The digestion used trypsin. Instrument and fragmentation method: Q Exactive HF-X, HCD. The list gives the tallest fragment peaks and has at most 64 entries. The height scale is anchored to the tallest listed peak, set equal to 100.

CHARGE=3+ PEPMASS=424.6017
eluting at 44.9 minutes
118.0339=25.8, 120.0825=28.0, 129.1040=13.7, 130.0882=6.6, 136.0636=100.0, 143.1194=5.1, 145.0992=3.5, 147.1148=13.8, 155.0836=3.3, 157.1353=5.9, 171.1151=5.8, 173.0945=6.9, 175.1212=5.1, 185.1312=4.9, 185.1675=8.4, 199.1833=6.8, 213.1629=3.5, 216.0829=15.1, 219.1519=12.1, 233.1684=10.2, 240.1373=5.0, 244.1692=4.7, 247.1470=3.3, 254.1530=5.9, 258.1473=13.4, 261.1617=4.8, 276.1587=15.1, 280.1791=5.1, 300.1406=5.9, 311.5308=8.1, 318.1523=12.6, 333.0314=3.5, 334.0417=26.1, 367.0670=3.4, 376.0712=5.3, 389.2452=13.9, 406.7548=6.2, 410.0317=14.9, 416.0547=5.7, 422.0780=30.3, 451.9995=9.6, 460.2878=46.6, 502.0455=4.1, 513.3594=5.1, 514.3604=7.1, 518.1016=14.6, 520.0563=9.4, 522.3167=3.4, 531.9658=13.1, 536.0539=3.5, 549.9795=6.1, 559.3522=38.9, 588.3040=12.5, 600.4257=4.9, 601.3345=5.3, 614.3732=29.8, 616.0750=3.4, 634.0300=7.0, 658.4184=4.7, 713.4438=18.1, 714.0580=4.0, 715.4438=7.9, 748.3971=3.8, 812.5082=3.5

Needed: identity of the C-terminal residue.
K, lysine.

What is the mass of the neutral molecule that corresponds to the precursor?
Neutral mass = 3 × (m/z − 1.00728) = 1270.783 Da.

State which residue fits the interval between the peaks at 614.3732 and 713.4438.
Between the peaks lies a gap of 99.0706, matching valine (V), for which the residue mass is 99.0684.

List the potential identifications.
KFLAPGVVAIEK [99%]

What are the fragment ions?
460.2878 (y4); 559.3522 (y5); 614.3732 (b6); 120.0825 (immonium F); 713.4438 (b7); 276.1587 (y2); 389.2452 (y3); 147.1148 (y1); 129.1040 (y1-H2O); 258.1473 (y2-H2O); 715.4438 (y7); 130.0882 (y1-NH3); 406.7548 (b8++); 254.1530 (int PGV); 280.1791 (y5++); 658.4184 (y6); 812.5082 (b8)

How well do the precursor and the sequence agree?
m/z calculated: 424.5956. Resulting error: +14.4 ppm.

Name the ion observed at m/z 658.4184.
The peak at m/z 658.4184 is y6: the last 6 residues (VVAIEK), charge 1+.